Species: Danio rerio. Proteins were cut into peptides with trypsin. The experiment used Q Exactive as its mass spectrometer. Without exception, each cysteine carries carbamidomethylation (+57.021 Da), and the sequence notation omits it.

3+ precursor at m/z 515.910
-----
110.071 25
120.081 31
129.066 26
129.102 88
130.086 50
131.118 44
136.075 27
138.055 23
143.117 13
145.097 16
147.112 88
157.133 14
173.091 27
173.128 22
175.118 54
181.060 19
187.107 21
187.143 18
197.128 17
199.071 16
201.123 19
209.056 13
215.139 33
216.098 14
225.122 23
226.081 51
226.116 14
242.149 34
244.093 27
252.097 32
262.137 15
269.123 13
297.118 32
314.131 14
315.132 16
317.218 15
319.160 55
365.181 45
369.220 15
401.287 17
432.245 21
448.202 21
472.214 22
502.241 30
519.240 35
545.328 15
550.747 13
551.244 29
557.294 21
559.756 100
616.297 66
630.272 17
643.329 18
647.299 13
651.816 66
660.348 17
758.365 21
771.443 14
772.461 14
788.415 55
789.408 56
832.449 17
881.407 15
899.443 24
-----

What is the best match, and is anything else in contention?
ENALDRAEQAEGDK
Reliability: confident

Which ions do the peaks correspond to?
147.11 is y1, 262.14 is y2, 319.16 is y3, 448.20 is y4, 519.24 is y5, 647.30 is y6, 502.24 is y9++, 559.76 is y10++, 616.30 is y11++, 651.82 is y12++, 244.09 is b2, 315.13 is b3, 129.10 is y1-H2O, 130.09 is y1-NH3, 630.27 is y6-NH3, 550.75 is y10-H2O++, 551.24 is y10-NH3++, 226.08 is b2-H2O, 297.12 is b3-H2O, 881.41 is b8-H2O, 216.10 is a2, 472.21 is internal-DRAE
Another precursor seems to contribute: LQNEIDAVK/2 at m/z 515.28, with 242.15 is b2, 317.22 is y3, 432.25 is y4, 545.33 is y5, 788.42 is y7